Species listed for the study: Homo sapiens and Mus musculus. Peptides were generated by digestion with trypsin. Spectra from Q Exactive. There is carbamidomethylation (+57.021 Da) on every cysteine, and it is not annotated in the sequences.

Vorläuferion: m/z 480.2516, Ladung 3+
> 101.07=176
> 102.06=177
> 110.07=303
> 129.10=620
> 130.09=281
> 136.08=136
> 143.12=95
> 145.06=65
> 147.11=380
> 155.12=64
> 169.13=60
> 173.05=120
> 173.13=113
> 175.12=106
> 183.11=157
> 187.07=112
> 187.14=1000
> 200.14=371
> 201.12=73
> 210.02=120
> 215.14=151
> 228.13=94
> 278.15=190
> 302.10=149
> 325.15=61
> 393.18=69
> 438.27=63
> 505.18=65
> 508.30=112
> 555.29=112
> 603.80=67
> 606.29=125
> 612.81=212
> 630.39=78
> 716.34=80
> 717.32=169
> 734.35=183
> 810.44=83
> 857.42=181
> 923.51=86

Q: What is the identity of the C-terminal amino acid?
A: K (lysine).

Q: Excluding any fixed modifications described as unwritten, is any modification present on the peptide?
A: No modification to report.

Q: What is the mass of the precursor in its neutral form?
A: 1437.733 Da, from (m/z − 1.00728) × 3.

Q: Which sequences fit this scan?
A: {"TLDGELDEKYKK": "almost certain, 99%"}

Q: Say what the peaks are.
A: 187.14 -> a2; 129.10 -> y1-H2O; 147.11 -> y1; 130.09 -> y1-NH3; 612.81 -> y10^2+; 102.06 -> immonium E; 215.14 -> b2; 302.10 -> DGE internal; 136.08 -> immonium Y; 555.29 -> y9^2+; 923.51 -> y7; 810.44 -> y6; 603.80 -> y10-H2O^2+; 438.27 -> y3

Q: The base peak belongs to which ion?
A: For m/z 187.14, the assignment is a2: the first 2 residues (TL), charge 1+, minus CO.

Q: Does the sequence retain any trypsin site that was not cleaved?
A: The number of missed sites is 2: after K9 and K11.